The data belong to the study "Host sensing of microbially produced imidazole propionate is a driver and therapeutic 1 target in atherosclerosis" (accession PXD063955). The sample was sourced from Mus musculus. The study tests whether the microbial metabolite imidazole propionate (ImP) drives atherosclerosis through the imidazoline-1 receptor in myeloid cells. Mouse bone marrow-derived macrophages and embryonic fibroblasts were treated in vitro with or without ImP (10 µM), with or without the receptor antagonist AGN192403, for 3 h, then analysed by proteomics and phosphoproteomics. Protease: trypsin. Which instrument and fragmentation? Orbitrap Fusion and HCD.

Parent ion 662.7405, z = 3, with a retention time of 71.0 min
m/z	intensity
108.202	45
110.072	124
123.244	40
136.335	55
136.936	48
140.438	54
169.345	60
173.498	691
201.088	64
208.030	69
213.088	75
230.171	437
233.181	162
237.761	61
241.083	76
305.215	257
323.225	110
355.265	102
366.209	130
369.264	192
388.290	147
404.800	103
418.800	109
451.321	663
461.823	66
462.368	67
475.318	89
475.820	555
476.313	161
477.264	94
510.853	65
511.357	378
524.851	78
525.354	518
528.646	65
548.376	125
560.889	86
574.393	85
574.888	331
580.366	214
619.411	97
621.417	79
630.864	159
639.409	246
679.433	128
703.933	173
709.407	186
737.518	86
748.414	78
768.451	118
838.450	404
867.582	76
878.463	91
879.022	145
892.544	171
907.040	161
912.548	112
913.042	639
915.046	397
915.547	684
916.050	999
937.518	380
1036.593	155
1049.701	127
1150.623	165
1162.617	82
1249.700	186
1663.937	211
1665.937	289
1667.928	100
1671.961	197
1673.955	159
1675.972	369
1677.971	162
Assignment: (tmtpro)-K(tmtpro)VNVVEQ(deam)EK(tmtpro)
ID confidence: 99%
Calculated monoisotopic mass: 1985.1979 Da | Cleavages seen: 8 of 8 | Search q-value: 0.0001 | Neutral mass: 1985.200 Da | Residues the ladder does not order: none
Fragment assignments: 305.215 intact tag; 369.264 b(1)^2; 418.800 b(2)^2; 451.321 y(1); 475.820 b(3)^2; 525.354 b(4)^2; 574.888 b(5)^2; 580.366 y(2); 639.409 b(6)^2; 703.933 b(7)^2; 709.407 y(3); 737.518 b(1); 768.451 b(8)^2; 838.450 y(4); 937.518 y(5); 1036.593 y(6); 1049.701 b(4); 1150.623 y(7); 1249.700 y(8)